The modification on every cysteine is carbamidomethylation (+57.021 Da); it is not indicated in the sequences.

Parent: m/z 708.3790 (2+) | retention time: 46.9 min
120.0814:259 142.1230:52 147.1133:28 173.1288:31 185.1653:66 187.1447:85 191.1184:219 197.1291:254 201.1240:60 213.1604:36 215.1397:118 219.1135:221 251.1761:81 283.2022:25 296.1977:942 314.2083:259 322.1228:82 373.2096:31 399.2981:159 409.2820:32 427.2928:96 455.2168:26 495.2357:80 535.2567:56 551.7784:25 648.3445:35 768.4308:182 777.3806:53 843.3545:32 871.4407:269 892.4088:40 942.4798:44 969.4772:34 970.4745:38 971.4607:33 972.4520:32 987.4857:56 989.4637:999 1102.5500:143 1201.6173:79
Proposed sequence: LTVLPDEICN[+0.9840]LK (high)
Modifications: deamidation on N10; Precursor error: +4.0 ppm; Intensity explained: 69%; Backbone bonds with an ion: 8 of 11; Measured neutral mass: 1414.743 Da; Residues whose order the peaks leave open: L1-T2, C9-L11
Fragment matches:
147.1133	y(1)
173.1288	internal TV-CO
185.1653	internal VL-CO
187.1447	a(2)
197.1291	b(2)-H2O
201.1240	internal TV
213.1604	internal VL
215.1397	b(2)
296.1977	b(3)-H2O
314.2083	b(3)
399.2981	a(4)
409.2820	b(4)-H2O
427.2928	b(4)
455.2168	internal LPDE
495.2357	y(8)++
535.2567	y(4)
551.7784	y(9)++
648.3445	y(5)
777.3806	y(6)
892.4088	y(7)
971.4607	y(8)-H2O
989.4637	y(8)
1102.5500	y(9)
1201.6173	y(10)

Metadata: The sample analysed here came from Homo sapiens. Enzyme: trypsin. The fragments were produced by HCD.